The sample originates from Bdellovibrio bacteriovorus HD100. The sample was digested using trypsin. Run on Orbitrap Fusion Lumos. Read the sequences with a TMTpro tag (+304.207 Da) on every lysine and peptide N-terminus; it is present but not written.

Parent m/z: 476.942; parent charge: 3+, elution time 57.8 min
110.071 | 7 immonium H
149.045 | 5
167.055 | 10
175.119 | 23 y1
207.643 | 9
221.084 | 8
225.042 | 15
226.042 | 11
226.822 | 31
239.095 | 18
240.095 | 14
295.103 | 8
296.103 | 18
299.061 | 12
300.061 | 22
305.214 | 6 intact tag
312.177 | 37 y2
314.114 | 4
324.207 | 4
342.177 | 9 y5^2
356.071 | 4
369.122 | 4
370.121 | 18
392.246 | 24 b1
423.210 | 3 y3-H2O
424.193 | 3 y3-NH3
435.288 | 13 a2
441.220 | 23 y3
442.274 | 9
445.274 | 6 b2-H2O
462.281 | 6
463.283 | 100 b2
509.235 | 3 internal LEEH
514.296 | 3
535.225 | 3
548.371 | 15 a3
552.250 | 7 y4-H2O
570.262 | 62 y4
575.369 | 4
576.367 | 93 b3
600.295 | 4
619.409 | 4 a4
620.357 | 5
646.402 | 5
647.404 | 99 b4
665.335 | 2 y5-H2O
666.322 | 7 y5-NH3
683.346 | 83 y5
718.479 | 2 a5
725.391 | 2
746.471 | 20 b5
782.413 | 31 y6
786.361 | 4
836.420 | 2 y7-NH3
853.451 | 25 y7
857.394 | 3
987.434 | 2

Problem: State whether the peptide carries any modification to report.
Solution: No, none.

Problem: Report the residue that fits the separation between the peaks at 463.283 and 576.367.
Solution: The residue matching the gap of 113.084 is leucine or isoleucine (L/I), residue mass 113.084.

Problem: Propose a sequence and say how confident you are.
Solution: SAIAVLEEHR - 0.99

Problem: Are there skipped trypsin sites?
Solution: The peptide contains none.

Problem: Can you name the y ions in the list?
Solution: y1, y2, y3, y4, y5, y6 and y7.

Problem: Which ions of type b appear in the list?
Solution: b1, b2, b3, b4 and b5.

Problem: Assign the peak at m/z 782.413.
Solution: mz=782.413; ion=y6; description=the last 6 residues (VLEEHR), charge 1+